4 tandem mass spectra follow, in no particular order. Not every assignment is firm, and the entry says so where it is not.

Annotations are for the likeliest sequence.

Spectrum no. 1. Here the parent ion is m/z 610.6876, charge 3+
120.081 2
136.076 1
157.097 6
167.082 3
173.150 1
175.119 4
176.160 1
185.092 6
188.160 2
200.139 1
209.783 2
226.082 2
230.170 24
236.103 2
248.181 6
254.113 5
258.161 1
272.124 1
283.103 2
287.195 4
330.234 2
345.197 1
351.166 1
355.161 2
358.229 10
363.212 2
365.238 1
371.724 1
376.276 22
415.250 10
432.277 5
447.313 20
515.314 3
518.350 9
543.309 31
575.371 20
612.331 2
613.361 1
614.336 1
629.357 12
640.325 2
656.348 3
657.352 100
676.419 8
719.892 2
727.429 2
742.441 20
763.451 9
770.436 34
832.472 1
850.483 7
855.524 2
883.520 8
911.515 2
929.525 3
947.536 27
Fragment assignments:
376.28: y1 +K[TMT6plex]
447.31: y2 +A
518.35: y3 +A
575.37: y4 +G
676.42: y5 +T
763.45: y6 +S
850.48: y7 +S
947.54: y8 +P
287.20: b1 +[TMT6plex]-G
358.23: b2 +A
415.25: b3 +G
543.31: b4 +Q
657.35: b5 +N
770.44: b6 +I
883.52: b7 +I
832.47: y7-H2O
929.53: y8-H2O
640.33: b5-NH3
330.23: a2
515.31: a4
629.36: a5
742.44: a6
855.52: a7
157.10: internal PS-CO
167.08: internal PS-H2O
185.09: internal PS
254.11: internal PSS-H2O
272.12: internal PSS
230.17: cleaved tag
Candidates:
  [TMT6plex]-GAGQNIIPSSTGAAK[TMT6plex], 0.99
PTMs: a TMT 6/10/11-plex tag on the N-terminus and a TMT 6/10/11-plex tag on K15
Theoretical neutral mass: 1829.0413 Da
Mass error: -0.2 ppm
Bonds covered: 14 of 14
Precursor neutral mass: 1829.041 Da

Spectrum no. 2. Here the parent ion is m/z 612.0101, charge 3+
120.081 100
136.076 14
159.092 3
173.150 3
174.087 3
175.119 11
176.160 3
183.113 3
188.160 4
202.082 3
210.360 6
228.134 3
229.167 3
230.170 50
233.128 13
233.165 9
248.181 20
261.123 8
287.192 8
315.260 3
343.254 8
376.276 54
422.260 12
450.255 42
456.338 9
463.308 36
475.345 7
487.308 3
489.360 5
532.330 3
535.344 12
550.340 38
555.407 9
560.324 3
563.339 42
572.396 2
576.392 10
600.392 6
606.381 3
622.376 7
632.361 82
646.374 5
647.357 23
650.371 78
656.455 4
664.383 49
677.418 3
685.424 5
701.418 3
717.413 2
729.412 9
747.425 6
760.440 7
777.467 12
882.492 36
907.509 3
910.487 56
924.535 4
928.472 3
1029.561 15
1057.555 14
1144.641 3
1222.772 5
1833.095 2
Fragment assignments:
376.28: y1 +K[TMT6plex]
463.31: y2 +S
550.34: y3 +S
664.38: y4 +N
777.47: y5 +I
924.54: y6 +F
287.19: b1 +[TMT6plex]-G
450.26: b2 +Y
563.34: b3 +I
650.37: b4 +S
747.43: b5 +P
910.49: b6 +Y
1057.56: b7 +F
532.33: y3-H2O
646.37: y4-H2O
647.36: y4-NH3
760.44: y5-NH3
907.51: y6-NH3
632.36: b4-H2O
729.41: b5-H2O
422.26: a2
535.34: a3
622.38: a4
882.49: a6
1029.56: a7
174.09: internal NS-CO
202.08: internal NS
228.13: internal IN
233.13: internal PY-CO
261.12: internal PY
120.08: immonium F
136.08: immonium Y
230.17: cleaved tag
Candidates:
  [TMT6plex]-GYISPYFINSSK[TMT6plex], 0.99
PTMs: a TMT 6/10/11-plex tag on the N-terminus and a TMT 6/10/11-plex tag on K12
Theoretical neutral mass: 1833.0078 Da
Mass error: +0.3 ppm
Bonds covered: 11 of 11
Precursor neutral mass: 1833.008 Da

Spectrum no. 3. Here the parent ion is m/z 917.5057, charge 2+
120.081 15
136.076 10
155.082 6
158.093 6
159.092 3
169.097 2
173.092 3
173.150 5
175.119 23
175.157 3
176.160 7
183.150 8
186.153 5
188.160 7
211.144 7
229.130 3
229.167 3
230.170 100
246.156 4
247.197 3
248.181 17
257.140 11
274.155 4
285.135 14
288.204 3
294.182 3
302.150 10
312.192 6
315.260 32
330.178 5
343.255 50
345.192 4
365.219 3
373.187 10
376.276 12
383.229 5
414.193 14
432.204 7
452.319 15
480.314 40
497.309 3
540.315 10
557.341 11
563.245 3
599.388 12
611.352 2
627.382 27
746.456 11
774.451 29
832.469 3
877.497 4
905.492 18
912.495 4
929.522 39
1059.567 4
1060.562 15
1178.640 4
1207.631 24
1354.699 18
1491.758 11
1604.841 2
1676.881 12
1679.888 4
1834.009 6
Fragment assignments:
175.12: y1 +R
246.16: y2 +A
557.34: y5 +PLT
832.47: y8 +GFA
929.52: y9 +P
1060.56: y10 +M
1207.63: y11 +F
1354.70: y12 +F
1491.76: y13 +H
343.26: b1 +[TMT6plex]-L
480.31: b2 +H
627.38: b3 +F
774.45: b4 +F
905.49: b5 +M
1059.57: b7 +PG
158.09: y1-NH3
229.13: y2-NH3
330.18: y3-NH3
540.32: y5-NH3
611.35: y6-NH3
912.50: y9-NH3
315.26: a1
452.32: a2
599.39: a3
746.46: a4
877.50: a5
1834.01: prec
155.08: internal PG
169.10: internal AP
173.09: internal TA
183.15: internal PL-CO
211.14: internal PL
257.14: internal HF-CO
285.14: internal HF
294.18: internal PLT-H2O
302.15: internal PGF
312.19: internal PLT
373.19: internal PGFA
383.23: internal APLT
432.20: internal HFF
563.25: internal HFFM
120.08: immonium F
230.17: cleaved tag
Candidates:
  [TMT6plex]-LHFFMPGFAPLTAR, 0.99
PTMs: a TMT 6/10/11-plex tag on the N-terminus
Theoretical neutral mass: 1832.9963 Da
Mass error: +0.3 ppm
Bonds covered: 10 of 13
Precursor neutral mass: 1832.997 Da

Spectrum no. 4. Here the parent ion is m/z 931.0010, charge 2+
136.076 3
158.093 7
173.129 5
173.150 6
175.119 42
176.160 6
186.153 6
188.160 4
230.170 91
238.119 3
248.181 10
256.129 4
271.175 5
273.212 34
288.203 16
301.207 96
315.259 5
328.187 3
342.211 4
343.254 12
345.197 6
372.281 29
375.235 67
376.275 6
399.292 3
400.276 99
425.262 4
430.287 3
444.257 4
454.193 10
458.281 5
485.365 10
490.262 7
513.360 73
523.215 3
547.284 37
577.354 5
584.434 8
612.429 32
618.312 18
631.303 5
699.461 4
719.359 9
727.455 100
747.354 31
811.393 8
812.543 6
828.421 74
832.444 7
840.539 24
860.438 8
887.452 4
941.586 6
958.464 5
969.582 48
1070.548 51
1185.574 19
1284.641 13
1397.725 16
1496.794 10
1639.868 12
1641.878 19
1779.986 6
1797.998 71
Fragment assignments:
175.12: y1 +R
288.20: y2 +I
375.24: y3 +S
490.26: y4 +D
301.21: b1 +[TMT6plex]-A
400.28: b2 +V
513.36: b3 +L
612.43: b4 +V
727.46: b5 +D
840.54: b6 +L
969.58: b7 +E
158.09: y1-NH3
271.18: y2-NH3
828.42: y8-CH4SO
1070.55: y10-CH4SO
1185.57: y11-CH4SO
1284.64: y12-CH4SO
1397.73: y13-CH4SO
1496.79: y14-CH4SO
273.21: a1
372.28: a2
485.37: a3
584.43: a4
699.46: a5
812.54: a6
941.59: a7
238.12: internal PGT-H2O
256.13: internal PGT
328.19: internal LVD
230.17: cleaved tag
Candidates:
  [TMT6plex]-AVLVDLEPGTM[Oxidation]DSIR, 0.60
  [TMT6plex]-AVLVDLEP[Oxidation]GTMDSIR, 0.40
Precursor neutral mass: 1859.987 Da

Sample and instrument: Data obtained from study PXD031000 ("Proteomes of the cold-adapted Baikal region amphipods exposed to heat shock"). The study compares the proteome response to acute heat shock in three amphipod species, two cold-adapted endemics and one widespread Holarctic species. Animals acclimated at 6 °C were exposed to 24.6 °C or kept at 6 °C for 24 h, with additional pre-exposure controls and a pooled reference, multiplexed by TMT 10-plex labelling. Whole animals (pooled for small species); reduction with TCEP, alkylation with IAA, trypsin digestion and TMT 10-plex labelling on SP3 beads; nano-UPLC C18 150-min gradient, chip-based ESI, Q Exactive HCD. Peptides were generated by digestion with trypsin. Spectra were acquired on Q Exactive. Charge deconvolution was applied to those fragments whose charge was readable.